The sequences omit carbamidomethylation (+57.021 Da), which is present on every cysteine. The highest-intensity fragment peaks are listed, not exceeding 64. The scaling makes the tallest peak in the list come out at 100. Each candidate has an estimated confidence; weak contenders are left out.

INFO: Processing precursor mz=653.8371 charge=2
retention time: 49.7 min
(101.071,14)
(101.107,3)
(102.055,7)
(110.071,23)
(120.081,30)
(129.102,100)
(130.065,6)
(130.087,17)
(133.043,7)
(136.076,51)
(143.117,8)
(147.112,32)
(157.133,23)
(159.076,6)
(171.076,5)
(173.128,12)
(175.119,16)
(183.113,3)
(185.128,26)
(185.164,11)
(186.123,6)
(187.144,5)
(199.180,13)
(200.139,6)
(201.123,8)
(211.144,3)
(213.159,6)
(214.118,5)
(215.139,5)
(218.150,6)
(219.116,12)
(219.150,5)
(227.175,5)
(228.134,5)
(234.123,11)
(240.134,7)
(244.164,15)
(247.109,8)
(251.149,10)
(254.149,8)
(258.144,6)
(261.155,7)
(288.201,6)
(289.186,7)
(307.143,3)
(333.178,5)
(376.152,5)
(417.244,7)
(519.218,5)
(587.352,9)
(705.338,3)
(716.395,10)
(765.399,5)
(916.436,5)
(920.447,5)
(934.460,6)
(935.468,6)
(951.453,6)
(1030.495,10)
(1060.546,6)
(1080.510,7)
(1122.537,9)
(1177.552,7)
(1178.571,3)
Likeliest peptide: M(ox)VELITDEVNK
Match confidence: probable
PTMs: oxidation on M1 | Elemental formula: C55H95N13O21S | Monoisotopic mass: 1305.6486 Da | Intensity explained: 29% | Bonds covered: 5 of 10 | Source protein: Small ribosomal subunit protein eS1 (100115751, A0A7M7LJ09) | Residues: 171-181 | Observed mass: 1305.660 Da | Residues whose order the peaks leave open: M1-V2, T6-V9
Identified fragments: imm K 101.107 | imm E 102.055 | y1-H2O+ 129.102 | y1-NH3+ 130.087 | y1+ 147.112 | b2-CH4SO+ 183.113 | a2+ 219.116 | b2+ 247.109 | y2+ 261.155 | b3+ 376.152 | y6+ 705.338 | y9+ 1060.546

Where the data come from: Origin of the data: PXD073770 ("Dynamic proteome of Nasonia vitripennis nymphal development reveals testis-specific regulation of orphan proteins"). Taxon: Nasonia vitripennis. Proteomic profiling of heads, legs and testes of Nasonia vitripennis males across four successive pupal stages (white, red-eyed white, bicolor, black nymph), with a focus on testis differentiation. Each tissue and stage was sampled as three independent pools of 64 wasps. Protein digestion was performed with trypsin. Instrument used: Q Exactive HF.